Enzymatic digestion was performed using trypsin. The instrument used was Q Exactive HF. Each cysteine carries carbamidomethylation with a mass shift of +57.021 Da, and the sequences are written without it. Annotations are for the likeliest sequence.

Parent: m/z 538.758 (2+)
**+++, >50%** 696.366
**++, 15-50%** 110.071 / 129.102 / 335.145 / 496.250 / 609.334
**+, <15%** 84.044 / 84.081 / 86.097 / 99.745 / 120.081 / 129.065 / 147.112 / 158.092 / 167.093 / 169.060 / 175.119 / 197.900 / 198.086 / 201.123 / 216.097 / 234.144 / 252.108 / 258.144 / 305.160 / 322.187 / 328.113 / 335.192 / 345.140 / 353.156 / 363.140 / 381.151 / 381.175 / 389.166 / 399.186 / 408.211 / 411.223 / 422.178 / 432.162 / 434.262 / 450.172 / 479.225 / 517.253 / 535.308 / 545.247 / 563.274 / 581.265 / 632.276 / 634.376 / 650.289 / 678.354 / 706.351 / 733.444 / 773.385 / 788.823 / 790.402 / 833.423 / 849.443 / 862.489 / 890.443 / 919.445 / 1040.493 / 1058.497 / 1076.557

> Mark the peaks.
E-H2O immonium 84.04; L/I immonium 86.10; H immonium 110.07; F immonium 120.08; y1-NH3+ 158.09; b2-H2O+ 169.06; y1+ 175.12; SL internal 201.12; a3+ 216.10; GGH internal 252.11; y2-NH3+ 305.16; y2+ 322.19; a4+ 353.16; b4-H2O+ 363.14; b4+ 381.15; y7-H2O++ 408.21; b5-H2O+ 450.17; y4-NH3+ 479.23; y4+ 496.25; b6+ 581.27; y5+ 609.33; b7-H2O+ 650.29; y6-H2O+ 678.35; y6+ 696.37; y7+ 833.42; y8+ 890.44

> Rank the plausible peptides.
- EGGHSLSSFR, 0.99